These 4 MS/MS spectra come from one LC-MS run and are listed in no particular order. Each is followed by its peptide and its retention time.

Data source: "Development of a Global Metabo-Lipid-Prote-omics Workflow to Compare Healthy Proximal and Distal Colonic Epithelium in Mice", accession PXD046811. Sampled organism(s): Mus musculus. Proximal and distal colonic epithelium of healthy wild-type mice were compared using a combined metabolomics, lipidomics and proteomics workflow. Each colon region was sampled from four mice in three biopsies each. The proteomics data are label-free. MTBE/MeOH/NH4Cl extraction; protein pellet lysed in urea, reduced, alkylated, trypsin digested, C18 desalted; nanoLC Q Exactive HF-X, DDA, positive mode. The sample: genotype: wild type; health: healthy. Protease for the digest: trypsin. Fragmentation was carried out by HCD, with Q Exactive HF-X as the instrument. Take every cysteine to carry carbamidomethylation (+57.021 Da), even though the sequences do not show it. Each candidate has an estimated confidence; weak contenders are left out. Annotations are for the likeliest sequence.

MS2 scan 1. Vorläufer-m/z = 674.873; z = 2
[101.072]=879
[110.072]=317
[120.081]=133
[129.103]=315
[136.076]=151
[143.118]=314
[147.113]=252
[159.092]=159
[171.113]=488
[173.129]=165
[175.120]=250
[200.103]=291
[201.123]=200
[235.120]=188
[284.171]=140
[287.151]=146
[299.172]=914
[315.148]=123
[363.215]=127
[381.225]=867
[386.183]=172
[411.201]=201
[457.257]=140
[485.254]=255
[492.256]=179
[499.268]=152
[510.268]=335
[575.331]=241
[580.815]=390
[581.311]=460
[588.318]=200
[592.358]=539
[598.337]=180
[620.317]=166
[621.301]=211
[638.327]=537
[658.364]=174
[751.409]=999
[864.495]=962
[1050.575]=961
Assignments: 147.113 [y(1)], 284.171 [y(2)], 381.225 [y(3)], 510.268 [y(4)], 638.327 [y(5)], 751.409 [y(6)], 864.495 [y(7)], 1050.575 [y(8)], 171.113 [b(2)], 299.172 [b(3)], 485.254 [b(4)], 598.337 [b(5)], 129.103 [y(1)-H2O], 363.215 [y(3)-H2O], 492.256 [y(4)-H2O], 620.317 [y(5)-H2O], 621.301 [y(5)-NH3], 580.815 [y(9)-H2O++], 581.311 [b(5)-NH3], 143.118 [a(2)], 457.257 [a(4)], 200.103 [int. AQ], 235.120 [int. PH], 287.151 [int. QW-CO], 315.148 [int. QW], 386.183 [int. AQW], 499.268 [int. AQWL], 101.072 [imm Q], 110.072 [imm H], 159.092 [imm W]
Ranked matches:
1. VAQWLIQEPHK [0.99]
Elution time: 63.7 minutes

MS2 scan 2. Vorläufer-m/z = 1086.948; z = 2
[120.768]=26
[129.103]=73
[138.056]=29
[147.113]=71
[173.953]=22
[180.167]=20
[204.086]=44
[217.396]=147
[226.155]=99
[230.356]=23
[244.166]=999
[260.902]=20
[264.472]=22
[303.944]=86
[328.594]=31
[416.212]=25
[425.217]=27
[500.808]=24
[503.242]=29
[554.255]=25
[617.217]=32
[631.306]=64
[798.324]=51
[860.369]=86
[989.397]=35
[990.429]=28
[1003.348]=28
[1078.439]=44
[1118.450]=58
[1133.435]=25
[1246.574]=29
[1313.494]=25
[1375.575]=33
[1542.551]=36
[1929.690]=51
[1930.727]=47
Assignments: 147.113 [y(1)], 244.166 [y(2)], 416.212 [y(4)], 503.242 [y(5)], 631.306 [y(7)], 860.369 [y(10)], 1118.450 [y(12)], 1375.575 [y(14)], 425.217 [b(4)], 554.255 [b(5)], 798.324 [b(7)], 1313.494 [b(11)], 1929.690 [b(19)], 129.103 [y(1)-H2O], 226.155 [y(2)-H2O], 1078.439 [p-NH3++]
Ranked matches:
1. (pyro)-QKANEEDEQEEGGDGASGDPK [0.99]
Elution time: 28.4 minutes

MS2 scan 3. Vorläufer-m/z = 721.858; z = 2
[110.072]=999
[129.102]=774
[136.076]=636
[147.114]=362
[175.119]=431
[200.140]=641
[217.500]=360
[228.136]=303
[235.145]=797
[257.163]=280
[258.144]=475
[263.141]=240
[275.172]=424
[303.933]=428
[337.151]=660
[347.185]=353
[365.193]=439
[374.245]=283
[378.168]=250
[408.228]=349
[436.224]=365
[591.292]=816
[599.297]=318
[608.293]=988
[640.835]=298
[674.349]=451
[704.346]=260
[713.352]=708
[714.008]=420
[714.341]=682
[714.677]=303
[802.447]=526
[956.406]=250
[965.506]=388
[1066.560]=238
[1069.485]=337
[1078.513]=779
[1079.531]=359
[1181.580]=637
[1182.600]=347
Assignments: 147.114 [y(1)], 275.172 [y(2)], 374.245 [y(3)], 1078.513 [y(10)], 608.293 [y(11)++], 228.136 [b(2)], 365.193 [b(3)], 956.406 [b(9)], 1069.485 [b(10)], 129.102 [y(1)-H2O], 257.163 [y(2)-H2O], 258.144 [y(2)-NH3], 599.297 [y(11)-H2O++], 347.185 [b(3)-H2O], 200.140 [a(2)], 713.352 [p-NH3++], 110.072 [imm H]
Ranked matches:
1. NLHSSDMNGLVQK [0.99]
Elution time: 45.8 minutes

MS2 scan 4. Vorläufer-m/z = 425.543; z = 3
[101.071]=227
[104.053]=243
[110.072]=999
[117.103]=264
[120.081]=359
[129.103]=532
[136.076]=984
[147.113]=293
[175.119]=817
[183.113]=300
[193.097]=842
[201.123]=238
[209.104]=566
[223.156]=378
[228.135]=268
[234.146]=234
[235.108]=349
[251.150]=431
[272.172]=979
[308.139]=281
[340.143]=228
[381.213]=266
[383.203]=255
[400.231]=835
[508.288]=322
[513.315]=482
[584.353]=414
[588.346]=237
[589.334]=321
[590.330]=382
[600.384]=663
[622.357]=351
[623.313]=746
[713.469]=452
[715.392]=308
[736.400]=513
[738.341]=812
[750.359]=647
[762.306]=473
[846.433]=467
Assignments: 175.119 [y(1)], 272.172 [y(2)], 400.231 [y(3)], 513.315 [y(4)], 584.353 [y(5)], 715.392 [y(6)], 846.433 [y(7)], 762.306 [b(7)], 383.203 [y(3)-NH3], 193.097 [a(2)], 209.104 [int. AH], 235.108 [int. YA], 340.143 [int. AHM], 101.071 [imm Q], 104.053 [imm M], 110.072 [imm H], 136.076 [imm Y]
Ranked matches:
1. GYAHMMAIQPR [0.99]
Elution time: 53.1 minutes